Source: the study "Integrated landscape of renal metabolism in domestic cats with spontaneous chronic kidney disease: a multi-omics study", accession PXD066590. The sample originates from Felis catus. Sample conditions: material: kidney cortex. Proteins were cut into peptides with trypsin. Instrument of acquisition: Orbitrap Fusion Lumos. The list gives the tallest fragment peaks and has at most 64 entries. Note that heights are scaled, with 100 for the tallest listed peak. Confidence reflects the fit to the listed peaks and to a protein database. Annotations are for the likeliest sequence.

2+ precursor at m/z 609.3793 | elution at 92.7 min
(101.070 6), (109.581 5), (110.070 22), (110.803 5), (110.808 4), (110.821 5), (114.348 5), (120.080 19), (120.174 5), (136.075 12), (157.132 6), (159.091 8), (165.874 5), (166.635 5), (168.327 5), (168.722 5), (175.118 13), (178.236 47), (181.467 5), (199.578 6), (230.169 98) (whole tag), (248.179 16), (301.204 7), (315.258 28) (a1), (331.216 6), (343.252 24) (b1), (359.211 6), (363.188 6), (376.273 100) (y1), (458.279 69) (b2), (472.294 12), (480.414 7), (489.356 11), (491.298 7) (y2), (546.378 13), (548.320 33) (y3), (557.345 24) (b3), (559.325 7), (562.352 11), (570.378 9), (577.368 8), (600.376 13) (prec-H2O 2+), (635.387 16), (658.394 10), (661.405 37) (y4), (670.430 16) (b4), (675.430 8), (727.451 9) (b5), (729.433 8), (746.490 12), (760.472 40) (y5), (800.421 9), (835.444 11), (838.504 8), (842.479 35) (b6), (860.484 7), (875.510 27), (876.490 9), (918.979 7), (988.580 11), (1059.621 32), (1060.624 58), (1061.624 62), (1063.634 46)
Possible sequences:
- (tmt)-LDVIGDK(tmt) (98%)
PTMs: a TMT 6/10/11-plex tag on the N-terminus and a TMT 6/10/11-plex tag on K7
Calculated mass: 1216.7433 Da
Error: +0.6 ppm
Intensity explained: 45%
From protein: Insulin like growth factor 2 receptor (IGF2R, A0ABI7ZK70)
Position in protein: 2069-2075
Observed mass: 1216.744 Da
Order not shown by the fragments: none